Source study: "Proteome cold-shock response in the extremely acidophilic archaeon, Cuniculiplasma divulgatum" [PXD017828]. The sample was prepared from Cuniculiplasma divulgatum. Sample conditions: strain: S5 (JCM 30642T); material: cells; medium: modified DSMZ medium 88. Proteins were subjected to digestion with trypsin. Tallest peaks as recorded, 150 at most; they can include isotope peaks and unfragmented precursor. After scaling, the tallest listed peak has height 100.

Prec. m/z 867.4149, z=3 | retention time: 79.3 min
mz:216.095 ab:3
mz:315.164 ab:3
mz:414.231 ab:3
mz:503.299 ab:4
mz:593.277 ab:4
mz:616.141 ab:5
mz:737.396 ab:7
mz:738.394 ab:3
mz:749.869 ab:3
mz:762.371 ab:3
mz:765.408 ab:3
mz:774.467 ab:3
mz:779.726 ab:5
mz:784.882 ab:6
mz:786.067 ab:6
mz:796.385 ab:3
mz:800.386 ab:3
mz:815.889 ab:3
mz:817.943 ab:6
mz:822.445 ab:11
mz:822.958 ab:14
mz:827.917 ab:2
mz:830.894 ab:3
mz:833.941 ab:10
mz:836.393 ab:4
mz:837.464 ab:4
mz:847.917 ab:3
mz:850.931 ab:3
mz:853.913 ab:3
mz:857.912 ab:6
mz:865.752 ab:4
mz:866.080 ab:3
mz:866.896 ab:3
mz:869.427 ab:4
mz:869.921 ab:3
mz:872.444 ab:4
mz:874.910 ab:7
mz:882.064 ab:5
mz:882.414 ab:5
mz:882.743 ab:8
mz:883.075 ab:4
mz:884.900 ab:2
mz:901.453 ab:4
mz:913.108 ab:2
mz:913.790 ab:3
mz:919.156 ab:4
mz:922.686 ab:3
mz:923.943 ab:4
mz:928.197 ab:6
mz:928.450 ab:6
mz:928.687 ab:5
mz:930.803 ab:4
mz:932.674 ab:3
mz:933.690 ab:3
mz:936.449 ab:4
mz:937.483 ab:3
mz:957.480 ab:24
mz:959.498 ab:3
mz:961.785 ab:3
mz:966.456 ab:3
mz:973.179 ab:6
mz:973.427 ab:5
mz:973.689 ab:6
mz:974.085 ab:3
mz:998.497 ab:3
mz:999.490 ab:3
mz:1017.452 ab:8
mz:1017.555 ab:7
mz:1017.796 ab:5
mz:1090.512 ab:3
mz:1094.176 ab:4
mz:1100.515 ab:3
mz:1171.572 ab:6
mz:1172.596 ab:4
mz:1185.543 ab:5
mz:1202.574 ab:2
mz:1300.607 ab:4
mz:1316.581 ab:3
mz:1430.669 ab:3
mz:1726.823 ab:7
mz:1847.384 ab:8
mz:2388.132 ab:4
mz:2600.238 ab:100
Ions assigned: 216.095 b2, 315.164 b3, 503.299 y5, 737.396 y7, 738.394 y7 isotope, 928.450 b9, 957.480 y9, 1171.572 y11, 1185.543 b11, 1316.581 b12, 2600.238 parent
Hits:
1. TNVEGQGEIQEMIDVGYYATGLGR	fairly high
Modifications: none
Chemical formula: C111H174N30O40S
Theoretical neutral mass: 2599.2224 Da
Precursor mass error: +0.2 ppm
Intensity explained: 34%
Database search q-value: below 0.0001
Source protein: NAD-dependent aldehyde dehydrogenase (CPM_0623, A0A1N5TPY2)
Location: 111-134
Species: Cuniculiplasma divulgatum
Residues whose order the peaks leave open: T1-N2, E4-I9, Q10-E11, D14-V15, G16-Y17, Y18-A19, T20-R24